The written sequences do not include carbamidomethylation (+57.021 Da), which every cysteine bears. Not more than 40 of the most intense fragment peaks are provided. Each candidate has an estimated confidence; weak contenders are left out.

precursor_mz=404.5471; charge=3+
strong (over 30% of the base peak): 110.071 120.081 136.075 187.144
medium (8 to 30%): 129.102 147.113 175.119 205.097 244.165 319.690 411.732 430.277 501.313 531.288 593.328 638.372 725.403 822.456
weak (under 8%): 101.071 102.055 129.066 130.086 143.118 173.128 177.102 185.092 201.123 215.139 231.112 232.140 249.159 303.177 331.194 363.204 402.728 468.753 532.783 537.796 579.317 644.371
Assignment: FGANPSHAVVGR (very strong)
PTMs: none; Chemical formula: C53H82N18O15; Error: -1.0 ppm; Matched intensity: 60%; Cleavages seen: 10 of 11; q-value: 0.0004; Precursor neutral mass: 1210.619 Da; Peptide ends: one end was not made by the enzyme
Ions assigned:
101.071  internal GA-CO
110.071  imm(H)
120.081  imm(F)
129.066  internal GA
175.119  y(1)
177.102  a(2)
185.092  internal PS
205.097  b(2)
232.140  y(2)
319.690  y(6)^2
363.204  y(7)^2
402.728  y(8)-H2O^2
411.732  y(8)^2
430.277  y(4)
468.753  y(9)^2
501.313  y(5)
532.783  y(11)^2
638.372  y(6)
725.403  y(7)
822.456  y(8)

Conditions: Species of origin: Actinia fragacea. Recorded for this sample: extract: SDT buffer protein extract, trypsin digest. The digesting enzyme was trypsin. Instrument | Q Exactive HF.